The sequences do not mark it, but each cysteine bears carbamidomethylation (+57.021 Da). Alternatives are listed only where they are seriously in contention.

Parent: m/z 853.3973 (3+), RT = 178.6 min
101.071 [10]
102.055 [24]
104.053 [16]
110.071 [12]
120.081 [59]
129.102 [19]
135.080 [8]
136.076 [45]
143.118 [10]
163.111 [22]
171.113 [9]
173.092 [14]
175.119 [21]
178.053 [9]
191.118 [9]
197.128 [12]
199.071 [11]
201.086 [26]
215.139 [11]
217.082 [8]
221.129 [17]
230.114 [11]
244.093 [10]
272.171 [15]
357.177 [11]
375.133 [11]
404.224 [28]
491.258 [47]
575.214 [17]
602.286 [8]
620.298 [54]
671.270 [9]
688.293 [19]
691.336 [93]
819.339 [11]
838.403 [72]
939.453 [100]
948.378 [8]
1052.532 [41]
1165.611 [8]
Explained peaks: y1 at 175.119; y4 at 404.224; y5 at 491.258; y6 at 620.298; y7 at 691.336; y8 at 838.403; y9 at 939.453; y10 at 1052.532; y11 at 1165.611; b2 at 201.086; b5 at 575.214; b6 at 688.293; b7 at 819.339; b8 at 948.378; y6-H2O at 602.286; b6-NH3 at 671.270; a2 at 173.092; internal-IT-H2O at 197.128; internal-SE-H2O at 199.071; internal-IT at 215.139; internal-SE at 217.082; internal-QT at 230.114; internal-NE at 244.093; internal-NEL at 357.177; internal-EMN at 375.133; imm. Q at 101.071; imm. E at 102.055; imm. M at 104.053; imm. F at 120.081
Suggested sequence: AEMNELMEQTSEIITFAESGTAR (confidence 99%)
Modified residues: none
Calculated monoisotopic mass: 2557.1676 Da
Precursor error: +1.0 ppm
Backbone bonds with an ion: 14 of 22
Source protein: Inhibin beta A chain (INHBA, P08476)
Species: Homo sapiens
Order not shown by the fragments: A1-E2, M3-E5, Q9-E12, G20-A22

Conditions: The specimen is from Homo sapiens. Peptides were produced with trypsin as the protease. Spectra were acquired by HCD fragmentation.